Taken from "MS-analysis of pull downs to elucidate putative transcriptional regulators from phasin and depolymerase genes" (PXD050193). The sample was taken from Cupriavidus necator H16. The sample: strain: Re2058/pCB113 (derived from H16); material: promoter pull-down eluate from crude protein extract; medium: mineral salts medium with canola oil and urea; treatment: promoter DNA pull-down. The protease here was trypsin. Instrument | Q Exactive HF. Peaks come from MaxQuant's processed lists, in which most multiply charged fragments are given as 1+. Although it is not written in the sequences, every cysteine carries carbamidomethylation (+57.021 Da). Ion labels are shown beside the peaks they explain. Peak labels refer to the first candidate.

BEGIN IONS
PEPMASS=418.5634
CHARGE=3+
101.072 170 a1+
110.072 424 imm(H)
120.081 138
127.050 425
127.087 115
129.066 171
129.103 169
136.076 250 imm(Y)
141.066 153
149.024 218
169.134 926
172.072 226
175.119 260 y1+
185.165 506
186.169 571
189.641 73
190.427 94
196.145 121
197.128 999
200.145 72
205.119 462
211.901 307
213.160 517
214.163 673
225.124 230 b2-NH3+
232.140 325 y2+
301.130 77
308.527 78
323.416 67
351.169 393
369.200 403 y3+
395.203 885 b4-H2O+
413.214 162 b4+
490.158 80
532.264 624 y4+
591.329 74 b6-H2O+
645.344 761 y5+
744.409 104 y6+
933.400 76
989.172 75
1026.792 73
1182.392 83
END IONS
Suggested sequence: QLGNPVIYHGR
P(correct): 0.99
Monoisotopic mass: 1252.6677 Da; Mass error: +0.6 ppm; Explained intensity: 37%